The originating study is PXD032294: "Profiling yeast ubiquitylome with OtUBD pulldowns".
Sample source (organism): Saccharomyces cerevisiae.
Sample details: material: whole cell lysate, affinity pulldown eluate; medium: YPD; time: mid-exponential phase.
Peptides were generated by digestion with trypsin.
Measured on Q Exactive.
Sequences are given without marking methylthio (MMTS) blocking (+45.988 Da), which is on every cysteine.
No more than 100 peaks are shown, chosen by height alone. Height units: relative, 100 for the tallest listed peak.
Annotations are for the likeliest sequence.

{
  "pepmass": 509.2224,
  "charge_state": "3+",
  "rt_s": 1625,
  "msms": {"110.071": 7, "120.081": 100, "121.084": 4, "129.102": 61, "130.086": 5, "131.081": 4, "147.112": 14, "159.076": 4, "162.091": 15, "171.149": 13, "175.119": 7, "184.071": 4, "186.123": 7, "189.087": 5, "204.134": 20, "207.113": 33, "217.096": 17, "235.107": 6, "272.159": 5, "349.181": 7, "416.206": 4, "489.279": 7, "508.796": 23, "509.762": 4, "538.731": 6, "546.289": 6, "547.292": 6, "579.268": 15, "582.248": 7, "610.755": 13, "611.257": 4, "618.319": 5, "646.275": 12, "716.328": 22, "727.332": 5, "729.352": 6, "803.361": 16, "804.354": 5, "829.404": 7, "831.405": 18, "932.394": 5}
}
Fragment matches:
ion	m/z
y1 +R	175.119
y3 +SS	349.181
y5 +TE	579.268
y6 +H	716.328
y7 +S	803.361
y8 +E	932.394
y10++ +GS	538.731
y11++ +S	582.248
y12++ +G	610.755
y13++ +A	646.275
b2 +FS	235.107
b2-H2O	217.096
a2	207.113
internal SA-CO	131.081
internal SA	159.076
imm(H)	110.071
imm(F)	120.081
imm(F) isotope	121.084
y12++ isotope	611.257
Assignment: FSAGSGSESHTESSR
Match confidence: 0.99
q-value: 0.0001 | Source protein: Peroxisomal membrane protein PEX25 (PEX25, Q02969) | Position in protein: 43-57 | Observed mass: 1524.645 Da | Residues the ladder does not order: F1-S2, G6-S7, T11-E12